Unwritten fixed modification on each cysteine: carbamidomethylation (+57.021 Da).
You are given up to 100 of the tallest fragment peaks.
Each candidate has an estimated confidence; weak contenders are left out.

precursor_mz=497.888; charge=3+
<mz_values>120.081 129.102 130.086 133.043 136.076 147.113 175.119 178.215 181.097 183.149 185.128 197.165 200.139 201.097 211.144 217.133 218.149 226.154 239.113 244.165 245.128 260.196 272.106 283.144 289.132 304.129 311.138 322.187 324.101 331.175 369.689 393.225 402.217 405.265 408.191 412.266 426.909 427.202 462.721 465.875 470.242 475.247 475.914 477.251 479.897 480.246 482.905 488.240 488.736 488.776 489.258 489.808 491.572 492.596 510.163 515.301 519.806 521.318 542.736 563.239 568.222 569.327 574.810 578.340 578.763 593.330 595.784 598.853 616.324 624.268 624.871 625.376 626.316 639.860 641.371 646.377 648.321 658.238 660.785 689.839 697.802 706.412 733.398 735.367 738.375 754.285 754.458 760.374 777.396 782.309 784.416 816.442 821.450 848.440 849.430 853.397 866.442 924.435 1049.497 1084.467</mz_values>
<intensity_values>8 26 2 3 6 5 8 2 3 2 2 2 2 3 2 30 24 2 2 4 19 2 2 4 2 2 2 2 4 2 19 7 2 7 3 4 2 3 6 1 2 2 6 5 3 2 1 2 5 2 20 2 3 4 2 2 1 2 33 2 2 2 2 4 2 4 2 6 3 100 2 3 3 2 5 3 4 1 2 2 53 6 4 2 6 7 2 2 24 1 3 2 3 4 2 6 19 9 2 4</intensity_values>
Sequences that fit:
#1 PFYCADCGKAFR | 99%
Modifications: only the fixed ones; Chemical formula: C66H94N18O18S2; Calculated monoisotopic mass: 1490.6435 Da; Explained intensity: 55%; Backbone bonds with an ion: 11 of 11; Measured neutral mass: 1490.642 Da
Interpreted peaks: y1 at 175.119, y2 at 322.187, y3 at 393.225, y4 at 521.318, y5 at 578.340, y6 at 738.375, y6++ at 369.689, y7 at 853.397, y7++ at 427.202, y8 at 924.435, y8++ at 462.721, y9 at 1084.467, y9++ at 542.736, y10++ at 624.268, y11++ at 697.802, b2 at 245.128, b3 at 408.191, b4 at 568.222, b6 at 754.285, a2 at 217.133, internal KA at 200.139, internal FY-CO at 283.144, internal FY at 311.138, internal YC at 324.101, internal YCAD at 510.163, imm. F at 120.081, imm. C(cam) at 133.043, imm. Y at 136.076

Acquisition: Sample conditions: run type: standard. Frag. method: HCD. The sample consists of synthetic peptides.